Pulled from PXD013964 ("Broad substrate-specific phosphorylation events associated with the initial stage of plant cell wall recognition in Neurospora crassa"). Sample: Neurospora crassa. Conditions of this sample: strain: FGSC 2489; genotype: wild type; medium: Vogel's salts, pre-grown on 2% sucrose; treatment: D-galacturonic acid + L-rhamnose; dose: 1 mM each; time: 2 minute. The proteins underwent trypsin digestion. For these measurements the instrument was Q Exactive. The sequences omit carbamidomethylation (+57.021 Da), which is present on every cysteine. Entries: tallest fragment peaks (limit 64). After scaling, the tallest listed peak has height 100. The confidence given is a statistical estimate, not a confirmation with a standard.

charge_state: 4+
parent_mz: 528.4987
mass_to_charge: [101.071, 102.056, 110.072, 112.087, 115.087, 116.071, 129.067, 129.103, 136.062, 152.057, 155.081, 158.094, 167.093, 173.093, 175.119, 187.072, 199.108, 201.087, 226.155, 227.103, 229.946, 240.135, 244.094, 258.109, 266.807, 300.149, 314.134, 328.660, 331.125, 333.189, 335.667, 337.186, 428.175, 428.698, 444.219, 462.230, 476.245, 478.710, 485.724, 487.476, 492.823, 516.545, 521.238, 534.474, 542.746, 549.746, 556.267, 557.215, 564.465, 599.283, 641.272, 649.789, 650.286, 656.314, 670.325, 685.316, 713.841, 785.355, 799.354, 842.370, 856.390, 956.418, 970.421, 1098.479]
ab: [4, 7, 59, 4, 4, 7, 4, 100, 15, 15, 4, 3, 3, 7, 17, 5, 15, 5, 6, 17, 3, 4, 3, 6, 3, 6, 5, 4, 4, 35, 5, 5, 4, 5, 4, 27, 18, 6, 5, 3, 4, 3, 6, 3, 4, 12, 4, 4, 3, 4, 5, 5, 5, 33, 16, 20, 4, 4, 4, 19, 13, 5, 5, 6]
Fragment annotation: 175.119 y1 +R | 333.189 y3 +GT | 462.230 y4 +E | 599.283 y5 +H | 300.149 y5++ | 656.314 y6 +G | 328.660 y6++ | 799.354 y7 +E[Methyl] | 856.390 y8 +G | 428.698 y8++ | 970.421 y9 +N | 485.724 y9++ | 521.238 y10++ +A | 1098.479 y11 +G | 549.746 y11++ | 649.789 y13++ +AE | 713.841 y14++ +K | 226.155 b2 +KP | 556.267 b5 +ESN | 685.316 b6 +E | 158.094 y1-NH3 | 444.219 y4-H2O | 641.272 y13-NH3++ | 337.186 b3-H2O | 101.071 internal GA-CO | 129.067 internal GA | 173.093 internal AE-CO | 187.072 internal EG | 199.108 internal PE-CO | 201.087 internal AE | 227.103 internal PE | 244.094 internal NE | 258.109 internal AEG | 314.134 internal PES | 331.125 internal ESN | 428.175 internal PESN | 102.056 imm. E | 110.072 imm. H | 112.087 imm. R-NH3 | 650.286 y13++ isotope
Interpretation: KPESNEKAEGANGE[Methyl]GHEGTR
Estimated confidence: favoured, 70%
Other contenders: anything else, outside chance, 30%
Measured neutral mass: 2109.966 Da